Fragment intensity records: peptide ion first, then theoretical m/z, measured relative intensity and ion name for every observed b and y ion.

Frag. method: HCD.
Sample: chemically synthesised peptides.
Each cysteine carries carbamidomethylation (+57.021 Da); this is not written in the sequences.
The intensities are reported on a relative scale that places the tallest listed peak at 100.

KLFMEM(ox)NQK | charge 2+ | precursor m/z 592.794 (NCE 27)
147.113  9 [y1], 242.186  20 [b2], 275.171  4 [y2]
389.255  8 [b3], 455.712  4 [b7²⁺], 472.204  4 [y7²⁺]
519.741  2 [b8²⁺], 520.295  6 [b4], 528.746  3 [y8²⁺]
536.250  8 [y4], 649.338  7 [b5], 665.292  15 [y5]
796.333  33 [y6], 910.416  6 [b7], 943.401  100 [y7]
1038.475  10 [b8], 1056.485  53 [y8]

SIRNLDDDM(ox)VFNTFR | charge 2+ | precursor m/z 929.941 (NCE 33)
175.119  10 [y1], 201.123  2 [b2], 322.187  3 [y2]
357.224  6 [b3], 423.235  2 [y3], 537.278  2 [y4]
684.346  3 [y5], 699.378  17 [b6], 783.415  2 [y6]
814.405  15 [b7], 929.432  17 [b8], 930.450  100 [y7]
1045.477  4 [y8], 1160.504  3 [y9]

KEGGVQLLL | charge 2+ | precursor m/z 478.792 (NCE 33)
132.102  31 [y1], 245.186  18 [y2], 258.145  1 [b2]
300.161  22 [b6²⁺], 315.166  1 [b3], 356.703  2 [b7²⁺]
372.188  3 [b4], 471.256  19 [b5], 599.315  71 [b6]
712.399  100 [b7], 825.483  15 [b8]

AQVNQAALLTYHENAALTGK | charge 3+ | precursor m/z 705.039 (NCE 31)
147.113  5 [y1], 200.103  100 [b2], 204.134  15 [y2]
299.171  11 [b3], 305.182  22 [y3], 413.214  6 [b4]
418.266  7 [y4], 470.746  8 [y9²⁺], 489.303  5 [y5]
541.273  1 [b5], 552.278  7 [y10²⁺], 560.340  3 [y6]
602.801  9 [y11²⁺], 612.310  1 [b6], 659.344  11 [y12²⁺]
674.383  9 [y7], 715.886  10 [y13²⁺], 751.404  19 [y14²⁺]
786.923  20 [y15²⁺], 803.426  9 [y8], 850.952  6 [y16²⁺]
907.973  17 [y17²⁺], 940.485  18 [y9], 957.508  18 [y18²⁺]
1103.548  14 [y10], 1204.596  22 [y11], 1317.680  15 [y12]
1430.764  7 [y13], 1501.801  6 [y14], 1572.838  3 [y15]

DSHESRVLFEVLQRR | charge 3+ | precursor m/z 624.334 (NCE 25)
175.119  75 [y1], 336.219  100 [y5²⁺], 356.654  10 [b6²⁺]
462.730  9 [b8²⁺], 600.786  33 [b10²⁺], 650.320  27 [b11²⁺]
701.917  43 [y11²⁺], 766.439  24 [y12²⁺], 848.942  90 [b14²⁺]
1200.564  24 [b10]

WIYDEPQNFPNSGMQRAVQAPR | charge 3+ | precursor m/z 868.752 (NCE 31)
175.119  6 [y1], 272.172  93 [y2], 300.171  23 [b2]
557.301  2 [y10²⁺], 570.336  3 [y5], 578.261  4 [b4]
706.365  36 [y13²⁺], 779.899  14 [y14²⁺], 836.920  16 [y15²⁺]
900.950  4 [y16²⁺], 949.476  100 [y17²⁺], 1013.997  26 [y18²⁺]
1071.511  25 [y19²⁺], 1153.043  51 [y20²⁺]

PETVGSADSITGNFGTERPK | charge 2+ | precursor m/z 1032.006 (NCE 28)
227.103  38 [b2], 244.166  17 [y2], 328.150  63 [b3]
400.267  30 [y3], 427.219  33 [b4], 484.240  6 [b5]
571.272  6 [b6], 642.309  9 [b7], 687.378  33 [y6]
757.336  89 [b8], 790.389  7 [y15²⁺], 818.900  32 [y16²⁺]
834.447  23 [y7], 844.368  18 [b9], 868.434  34 [y17²⁺]
910.427  38 [b18²⁺], 918.958  100 [y18²⁺], 948.490  10 [y8]
957.452  19 [b10], 1005.511  60 [y9], 1106.559  91 [y10]
1219.643  22 [y11], 1306.675  78 [y12], 1421.702  41 [y13]
1492.739  25 [y14], 1579.771  8 [y15], 1636.792  41 [y16]

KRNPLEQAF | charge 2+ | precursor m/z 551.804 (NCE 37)
166.086  100 [y1], 237.123  40 [y2], 248.653  2 [b4²⁺]
285.203  12 [b2], 305.195  14 [b5²⁺], 365.182  6 [y3]
369.716  23 [b6²⁺], 399.246  28 [b3], 433.746  38 [b7²⁺]
469.264  15 [b8²⁺], 496.299  7 [b4], 609.383  48 [b5]
704.361  2 [y6], 738.426  100 [b6], 866.484  47 [b7]
937.521  16 [b8], 974.505  6 [y8]

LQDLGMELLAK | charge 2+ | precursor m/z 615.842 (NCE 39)
147.113  64 [y1], 218.150  82 [y2], 242.150  85 [b2]
331.234  78 [y3], 357.177  98 [b3], 444.318  59 [y4]
573.361  31 [y5], 704.401  25 [y6], 761.423  100 [y7]
787.365  4 [b7], 874.507  41 [y8], 989.534  72 [y9]

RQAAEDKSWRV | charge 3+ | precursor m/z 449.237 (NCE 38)
118.086  1 [y1], 178.606  2 [b3²⁺], 214.124  1 [b4²⁺]
274.187  7 [y2], 285.167  23 [b2], 338.200  2 [y5²⁺]
356.204  40 [b3], 395.714  1 [y6²⁺], 427.241  44 [b4]
443.723  2 [b8²⁺], 460.267  25 [y3], 547.299  100 [y4]
556.284  34 [b5], 671.311  39 [b6], 675.394  18 [y5]
790.421  10 [y6], 799.406  2 [b7], 919.463  3 [y7]

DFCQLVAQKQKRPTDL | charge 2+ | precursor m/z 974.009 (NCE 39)
263.103  50 [b2], 423.133  100 [b3], 445.229  40 [y4]
551.192  30 [b4], 601.330  43 [y5], 664.276  24 [b5]
729.425  38 [y6], 857.484  32 [y7], 985.579  26 [y8]
1113.637  42 [y9], 1184.675  90 [y10], 1283.743  66 [y11]
1396.827  19 [y12]

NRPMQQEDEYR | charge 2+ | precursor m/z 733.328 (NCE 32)
175.119  50 [y1], 271.151  48 [b2], 338.182  94 [y2]
467.225  67 [y3], 499.245  7 [b4], 582.252  18 [y4]
598.256  23 [y9²⁺], 627.303  9 [b5], 676.307  3 [y10²⁺]
711.294  9 [y5], 755.362  6 [b6], 839.353  12 [y6]
884.404  15 [b7], 967.412  14 [y7], 999.431  82 [b8]
1098.452  8 [y8], 1128.474  70 [b9], 1195.505  100 [y9]
1291.537  12 [b10]